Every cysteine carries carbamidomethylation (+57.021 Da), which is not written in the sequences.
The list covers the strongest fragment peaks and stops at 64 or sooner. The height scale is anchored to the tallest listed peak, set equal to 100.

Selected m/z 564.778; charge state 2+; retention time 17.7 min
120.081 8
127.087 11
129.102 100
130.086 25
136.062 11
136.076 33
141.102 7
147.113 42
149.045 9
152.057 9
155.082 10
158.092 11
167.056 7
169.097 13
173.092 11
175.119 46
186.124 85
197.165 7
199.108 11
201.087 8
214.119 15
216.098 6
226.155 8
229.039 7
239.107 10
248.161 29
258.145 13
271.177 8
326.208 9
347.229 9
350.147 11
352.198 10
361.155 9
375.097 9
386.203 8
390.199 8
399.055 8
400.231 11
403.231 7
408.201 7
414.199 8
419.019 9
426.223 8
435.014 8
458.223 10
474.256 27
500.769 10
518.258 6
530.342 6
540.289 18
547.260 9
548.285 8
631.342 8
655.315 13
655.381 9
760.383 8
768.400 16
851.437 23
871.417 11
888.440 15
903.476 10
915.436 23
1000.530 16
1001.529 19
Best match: NVM[Oxidation]IDHQQK
Estimated probability: 0.99
Also possible: -
Theoretical neutral mass: 1127.5393 Da
Matched intensity: 43%
Protein: Casein kinase II subunit alpha' (CSNK2A2, P19784)
Location: 162-170
Organism: Homo sapiens
Termini: one end was not made by the enzyme
Ions assigned:
| m/z | ion |
|---|---|
| 129.102 | y1-H2O |
| 130.086 | y1-NH3 |
| 147.113 | y1 |
| 186.124 | a2 |
| 214.119 | b2 |
| 258.145 | y2-NH3 |
| 361.155 | b3 |
| 386.203 | y3-NH3 |
| 403.231 | y3 |
| 426.223 | y7-CH4SO++ |
| 458.223 | y7++ |
| 540.289 | y4 |
| 655.315 | y5 |
| 768.400 | y6 |
| 851.437 | y7-CH4SO |
| 915.436 | y7 |

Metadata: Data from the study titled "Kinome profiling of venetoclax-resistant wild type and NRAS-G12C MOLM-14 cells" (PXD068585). Biological source: Homo sapiens. Recorded for this sample: strain: MOLM-14; material: cells; genotype: NRAS G12C; extract: multiplexed kinase inhibitor bead enrichment. The protease here was trypsin. Acquired on Q Exactive HF with HCD.